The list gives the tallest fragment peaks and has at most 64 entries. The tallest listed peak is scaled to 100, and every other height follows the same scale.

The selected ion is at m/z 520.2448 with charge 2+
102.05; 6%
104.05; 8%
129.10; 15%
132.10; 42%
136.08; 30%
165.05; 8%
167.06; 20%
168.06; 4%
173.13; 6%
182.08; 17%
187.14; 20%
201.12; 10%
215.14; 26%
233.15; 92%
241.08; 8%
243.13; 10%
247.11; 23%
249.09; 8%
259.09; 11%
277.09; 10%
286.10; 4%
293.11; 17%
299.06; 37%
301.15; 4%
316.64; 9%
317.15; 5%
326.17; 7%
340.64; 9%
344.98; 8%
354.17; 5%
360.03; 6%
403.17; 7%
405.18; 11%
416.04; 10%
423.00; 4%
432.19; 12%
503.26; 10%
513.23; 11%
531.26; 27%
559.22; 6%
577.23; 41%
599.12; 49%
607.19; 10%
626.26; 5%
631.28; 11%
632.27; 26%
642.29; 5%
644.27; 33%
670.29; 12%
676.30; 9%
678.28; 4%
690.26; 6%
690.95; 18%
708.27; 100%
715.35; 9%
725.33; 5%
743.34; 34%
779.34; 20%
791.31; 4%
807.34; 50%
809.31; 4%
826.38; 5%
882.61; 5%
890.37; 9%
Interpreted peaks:
132.10 y1
233.15 y2
277.09 b2
405.18 b3
577.23 b5
708.27 b6
807.34 b7
215.14 y2-18
513.23 b5-64
559.22 b5-18
644.27 b6-64
690.26 b6-18
743.34 b7-64
890.37 b8-18
249.09 a2
779.34 a7
301.15 KGD internal
403.17 GDMV internal
432.19 KGDM internal
102.05 imm E
104.05 imm M
Rank 1: M(+15.99)EKGDMVTL, probability 0.99
Mass error: +2.4 ppm; Matched intensity: 51%; Cleavages seen: 6 of 8; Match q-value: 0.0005; Order not shown by the fragments: M1-E2, G4-D5

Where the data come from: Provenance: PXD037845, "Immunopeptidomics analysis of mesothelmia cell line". The origin of the sample is Homo sapiens. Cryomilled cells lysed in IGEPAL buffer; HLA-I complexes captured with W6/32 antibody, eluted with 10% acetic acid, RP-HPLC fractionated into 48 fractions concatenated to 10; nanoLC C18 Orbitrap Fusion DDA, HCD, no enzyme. No protease digestion was performed before the peptides were measured. Instrument for these spectra: Orbitrap Fusion.